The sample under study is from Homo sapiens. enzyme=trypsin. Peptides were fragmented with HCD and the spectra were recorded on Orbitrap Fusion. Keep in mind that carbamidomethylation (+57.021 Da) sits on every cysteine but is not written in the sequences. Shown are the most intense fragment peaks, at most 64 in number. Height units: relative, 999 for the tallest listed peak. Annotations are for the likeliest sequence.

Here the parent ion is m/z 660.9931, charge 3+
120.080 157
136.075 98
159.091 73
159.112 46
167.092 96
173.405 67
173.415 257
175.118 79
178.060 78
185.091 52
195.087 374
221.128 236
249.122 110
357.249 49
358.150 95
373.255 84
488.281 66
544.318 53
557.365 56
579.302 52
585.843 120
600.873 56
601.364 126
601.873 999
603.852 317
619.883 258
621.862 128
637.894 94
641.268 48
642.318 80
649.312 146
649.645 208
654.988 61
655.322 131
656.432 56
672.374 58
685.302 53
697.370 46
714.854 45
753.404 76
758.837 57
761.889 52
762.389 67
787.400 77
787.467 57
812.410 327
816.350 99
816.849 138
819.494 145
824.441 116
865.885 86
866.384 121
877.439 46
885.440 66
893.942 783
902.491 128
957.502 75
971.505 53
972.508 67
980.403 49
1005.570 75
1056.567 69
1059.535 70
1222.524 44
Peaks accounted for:
mz,ion
175.118,y(1)
373.255,y(3)
1005.570,y(8)
697.370,y(11)^2
761.889,y(12)^2
816.350,b(7)
654.988,parent-H2O^3
655.322,parent-NH3^3
762.389,y(12)^2 M+1
Call: (+42.01)-SVTEEDLCHHMKVVVR
Reliability: 0.90
PTMs: acetylation on the N-terminus; Calculated mass: 1979.9557 Da; Mass error: +0.9 ppm; Share of listed intensity explained: 9%; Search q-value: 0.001; Organism: Homo sapiens; Precursor neutral mass: 1979.957 Da; Order not shown by the fragments: S1-E4, D6-L7, H9-V13